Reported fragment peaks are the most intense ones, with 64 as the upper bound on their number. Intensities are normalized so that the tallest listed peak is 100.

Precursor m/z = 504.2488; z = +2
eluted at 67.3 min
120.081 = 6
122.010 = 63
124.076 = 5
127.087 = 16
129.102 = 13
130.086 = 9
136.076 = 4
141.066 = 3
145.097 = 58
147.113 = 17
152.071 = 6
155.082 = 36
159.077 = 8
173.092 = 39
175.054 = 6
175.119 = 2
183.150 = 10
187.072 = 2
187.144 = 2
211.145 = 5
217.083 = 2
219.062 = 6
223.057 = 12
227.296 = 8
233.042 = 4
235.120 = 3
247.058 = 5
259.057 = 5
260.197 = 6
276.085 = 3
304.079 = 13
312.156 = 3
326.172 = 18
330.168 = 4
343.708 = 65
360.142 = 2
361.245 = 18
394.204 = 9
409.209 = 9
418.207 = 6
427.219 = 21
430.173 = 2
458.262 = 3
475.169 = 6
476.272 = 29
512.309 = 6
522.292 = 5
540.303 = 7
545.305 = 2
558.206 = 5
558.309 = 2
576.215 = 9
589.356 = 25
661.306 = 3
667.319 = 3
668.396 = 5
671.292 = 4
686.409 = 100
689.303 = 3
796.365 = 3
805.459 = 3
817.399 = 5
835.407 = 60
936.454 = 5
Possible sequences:
1) ATC(mmts)PIDTLK | 0.99
PTMs: methylthio (MMTS) blocking on C3 | Molecular formula: C42H74N10O14S2 | Theoretical neutral mass: 1006.4827 Da | Bonds covered: 8 of 8 | Stretches of unproven order: none
Marked peaks: y6 686.41, y6++ 343.71, y7 835.41, a2 145.10, b2 173.09, b2-H2O 155.08, y4 476.27, y5 589.36, int. PIDT 427.22, y3 361.25, int. PID 326.17, y1 147.11, y1-H2O 129.10, b3-H2O 304.08, int. PI-CO 183.15, y1-NH3 130.09, int. PIDTL 540.30, y2 260.20, int. C(mmts)PID 475.17, int. C(mmts)P-CO 219.06, y7++ 418.21, y6-H2O 668.40, y8 936.45, int. PI 211.15, y7-H2O 817.40, int. C(mmts)P 247.06, int. IDT 330.17, int. IDT-H2O 312.16, y4-H2O 458.26, int. DT 217.08, int. C(mmts)PI 360.14

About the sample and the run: Material from Arabidopsis thaliana was analysed. The sample: strain: Col-0; material: seedlings, 7-day-old; extract: streptavidin pull-down of biotinylated proteins, on-bead trypsin digest. The sample was digested using trypsin. Fragmentation by HCD; spectra measured on Orbitrap Exploris 480.